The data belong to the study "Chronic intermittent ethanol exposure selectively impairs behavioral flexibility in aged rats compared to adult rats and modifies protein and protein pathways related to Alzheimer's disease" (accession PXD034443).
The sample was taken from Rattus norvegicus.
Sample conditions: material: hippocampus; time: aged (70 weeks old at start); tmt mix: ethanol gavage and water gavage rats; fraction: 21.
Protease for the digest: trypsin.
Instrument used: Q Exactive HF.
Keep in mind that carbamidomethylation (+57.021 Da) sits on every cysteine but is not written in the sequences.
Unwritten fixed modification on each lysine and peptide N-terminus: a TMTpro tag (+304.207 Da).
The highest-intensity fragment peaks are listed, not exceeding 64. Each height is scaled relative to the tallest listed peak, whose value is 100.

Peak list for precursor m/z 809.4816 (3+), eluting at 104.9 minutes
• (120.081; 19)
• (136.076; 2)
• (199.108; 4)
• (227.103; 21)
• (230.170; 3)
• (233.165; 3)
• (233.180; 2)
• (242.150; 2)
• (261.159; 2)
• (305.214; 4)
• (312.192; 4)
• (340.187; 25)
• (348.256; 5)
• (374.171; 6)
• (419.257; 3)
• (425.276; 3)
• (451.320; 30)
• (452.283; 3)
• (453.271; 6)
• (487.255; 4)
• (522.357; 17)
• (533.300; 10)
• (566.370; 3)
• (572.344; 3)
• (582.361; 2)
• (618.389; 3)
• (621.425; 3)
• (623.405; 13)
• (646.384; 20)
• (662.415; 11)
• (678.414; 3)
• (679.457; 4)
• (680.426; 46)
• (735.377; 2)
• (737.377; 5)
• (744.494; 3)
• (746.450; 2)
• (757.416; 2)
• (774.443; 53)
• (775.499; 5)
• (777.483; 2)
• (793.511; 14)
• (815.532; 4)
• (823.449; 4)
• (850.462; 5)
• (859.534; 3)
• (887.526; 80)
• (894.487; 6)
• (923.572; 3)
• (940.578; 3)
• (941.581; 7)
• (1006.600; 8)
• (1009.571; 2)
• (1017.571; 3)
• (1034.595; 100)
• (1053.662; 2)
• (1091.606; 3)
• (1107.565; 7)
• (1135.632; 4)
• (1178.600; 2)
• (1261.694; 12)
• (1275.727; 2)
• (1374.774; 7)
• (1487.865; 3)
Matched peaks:
m/z 120.081: immonium F
m/z 199.108: internal-PE-CO
m/z 227.103: internal-PE
m/z 233.165: internal-LF-CO
m/z 242.150: internal-LQ
m/z 261.159: internal-LF
m/z 305.214: whole tag
m/z 340.187: internal-PEL
m/z 374.171: internal-FPE
m/z 419.257: b1
m/z 451.320: y1
m/z 453.271: internal-PELL
m/z 487.255: internal-LFPE
m/z 522.357: y2
m/z 533.300: b2
m/z 618.389: a3
m/z 623.405: y3
m/z 646.384: b3
m/z 662.415: y4-H2O
m/z 680.426: y4
m/z 746.450: a4
m/z 757.416: b4-NH3
m/z 774.443: b4
m/z 775.499: y5-H2O
m/z 793.511: y5
m/z 859.534: a5
m/z 887.526: b5
m/z 940.578: y6
m/z 1006.600: a6
m/z 1017.571: b6-NH3
m/z 1034.595: b6
m/z 1053.662: y7
Sequence: NNLQLFPELLFLGTAK 99%
PTMs: only the fixed ones
Chemical formula: C102[13C]14H186N22[15N]4O29
Mass error: -0.0 ppm
Share of listed intensity explained: 81%
Bonds covered: 13 of 15
From protein: Slit homolog 2 protein (Slit2, Q9WVC1)
Position in protein: 113-128
Taxon: Rattus norvegicus
Measured neutral mass: 2425.423 Da